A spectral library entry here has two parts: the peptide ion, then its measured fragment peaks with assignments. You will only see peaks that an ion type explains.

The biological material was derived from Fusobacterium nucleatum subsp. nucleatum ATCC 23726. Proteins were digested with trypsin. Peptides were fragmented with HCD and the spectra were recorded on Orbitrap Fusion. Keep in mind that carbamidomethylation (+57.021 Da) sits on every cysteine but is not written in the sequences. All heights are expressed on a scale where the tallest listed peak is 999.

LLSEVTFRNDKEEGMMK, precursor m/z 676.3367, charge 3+
> peak 199.181 999 a2
> peak 227.176 266 b2
> peak 278.155 317 y2
> peak 316.151 70 int. SEV
> peak 466.217 218 y4
> peak 595.261 149 y5
> peak 743.346 209 y12^2+
> peak 792.882 237 y13^2+
> peak 852.400 110 y7
> peak 857.406 127 y14^2+
> peak 891.914 79 y15-18^2+
> peak 892.413 157 y15-17^2+
> peak 900.919 957 y15^2+
> peak 948.458 58 y16-18^2+
> peak 957.461 225 y16^2+
Probability: 99%